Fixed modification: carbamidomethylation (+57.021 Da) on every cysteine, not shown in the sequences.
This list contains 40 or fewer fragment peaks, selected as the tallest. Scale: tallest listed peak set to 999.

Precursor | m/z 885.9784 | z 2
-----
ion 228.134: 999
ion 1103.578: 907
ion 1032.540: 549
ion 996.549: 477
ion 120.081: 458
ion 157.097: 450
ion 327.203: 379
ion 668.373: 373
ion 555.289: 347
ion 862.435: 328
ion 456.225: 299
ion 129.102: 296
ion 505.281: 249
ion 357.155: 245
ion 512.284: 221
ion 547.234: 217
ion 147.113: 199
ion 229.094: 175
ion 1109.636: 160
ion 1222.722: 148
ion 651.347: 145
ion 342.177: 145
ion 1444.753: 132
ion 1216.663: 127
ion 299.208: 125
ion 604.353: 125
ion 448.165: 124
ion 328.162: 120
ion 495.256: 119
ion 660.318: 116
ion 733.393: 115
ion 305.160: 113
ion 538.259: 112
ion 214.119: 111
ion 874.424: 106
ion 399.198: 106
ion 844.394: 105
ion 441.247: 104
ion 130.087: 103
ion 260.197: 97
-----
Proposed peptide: [+43.0058]-LAVNNIAGIEEVNMIK
Assignment confidence: confident
Next best: -
Elemental formula: C76H131N21O25S
Theoretical neutral mass: 1769.9346 Da
Organism: Homo sapiens
Precursor neutral mass: 1769.942 Da
Assignments: {"129.10": "a1", "130.09": "y1-17", "147.11": "y1", "157.10": "b1", "214.12": "int(VN)", "228.13": "b2", "229.09": "int(NN)", "260.20": "y2", "299.21": "a3", "327.20": "b3", "328.16": "int(VNN)", "342.18": "int(NNI)", "399.20": "int(AVNN)", "441.25": "b4", "505.28": "y4", "538.26": "b5-17", "555.29": "b5", "604.35": "y5", "651.35": "b6-17", "668.37": "b6", "733.39": "y6", "862.44": "y7", "1032.54": "y9", "1103.58": "y10", "1216.66": "y11", "1444.75": "y13"}

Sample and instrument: Taxon: Homo sapiens. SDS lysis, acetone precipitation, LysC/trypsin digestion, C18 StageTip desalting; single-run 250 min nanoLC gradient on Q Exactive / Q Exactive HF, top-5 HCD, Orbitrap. Recorded for this sample: material: cell line; strain: KURAMOCHI. Enzyme used for proteolysis: trypsin. Note that fragmentation was by HCD.